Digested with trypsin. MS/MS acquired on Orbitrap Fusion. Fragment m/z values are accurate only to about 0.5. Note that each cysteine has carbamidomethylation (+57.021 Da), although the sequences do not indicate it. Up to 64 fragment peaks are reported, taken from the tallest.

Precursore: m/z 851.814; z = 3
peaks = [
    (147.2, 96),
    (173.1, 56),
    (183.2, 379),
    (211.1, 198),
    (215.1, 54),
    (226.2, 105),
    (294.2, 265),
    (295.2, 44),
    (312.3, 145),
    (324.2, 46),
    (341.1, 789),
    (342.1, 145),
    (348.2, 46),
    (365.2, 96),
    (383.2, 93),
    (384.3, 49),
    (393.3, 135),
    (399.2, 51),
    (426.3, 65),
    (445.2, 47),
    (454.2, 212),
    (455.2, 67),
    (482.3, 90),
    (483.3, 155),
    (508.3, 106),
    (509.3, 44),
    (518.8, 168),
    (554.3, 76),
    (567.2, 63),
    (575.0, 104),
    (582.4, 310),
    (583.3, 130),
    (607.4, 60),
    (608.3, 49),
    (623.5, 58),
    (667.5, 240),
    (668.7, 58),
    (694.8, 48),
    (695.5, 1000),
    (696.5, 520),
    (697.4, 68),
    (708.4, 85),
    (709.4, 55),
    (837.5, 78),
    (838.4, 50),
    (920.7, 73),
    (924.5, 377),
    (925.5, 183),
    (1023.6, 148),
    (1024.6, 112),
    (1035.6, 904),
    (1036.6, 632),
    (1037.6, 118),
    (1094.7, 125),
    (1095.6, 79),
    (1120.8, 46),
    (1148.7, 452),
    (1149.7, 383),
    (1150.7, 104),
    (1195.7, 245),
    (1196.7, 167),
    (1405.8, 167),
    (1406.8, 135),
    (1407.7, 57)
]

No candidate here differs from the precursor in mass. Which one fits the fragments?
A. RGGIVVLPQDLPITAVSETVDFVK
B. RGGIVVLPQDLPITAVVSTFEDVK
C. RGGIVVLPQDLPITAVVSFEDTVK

RGGIVVLPQDLPITAVSETVDFVK, choice A.

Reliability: 99%
Peak labels:
| m/z | ion |
|---|---|
| 695.5 | b7 |
| 1035.6 | b10 |
| 1036.6 | b10 M+1 |
| 696.5 | b7 M+1 |
| 1148.7 | b11 |
| 1149.7 | b11 M+1 |
| 924.5 | y8 |
| 582.4 | b6 |
| 1195.7 | y11 |
| 667.5 | a7 |
| 925.5 | y8 M+1 |
| 518.8 | b10²⁺ |
| 1196.7 | y11 M+1 |
| 1405.8 | y13 |
| 483.3 | b5 |
| 1023.6 | y9 |
| 1406.8 | y13 M+1 |
| 393.3 | y3 |
| 583.3 | b6 M+1 |
| 1094.7 | y10 |
| 1024.6 | y9 M+1 |
| 508.3 | y4 |
| 575.0 | b11²⁺ |
| 147.2 | y1 |
| 708.4 | y6 |
| 1095.6 | y10 M+1 |
| 837.5 | y7 |
| 554.3 | a6 |
| 920.7 | b9 |
| 607.4 | y5 |
| 623.5 | b12²⁺ |
| 838.4 | y7 M+1 |
| 384.3 | b4 |
| 1120.8 | a11 |
| 348.2 | b7²⁺ |
| 509.3 | y4 M+1 |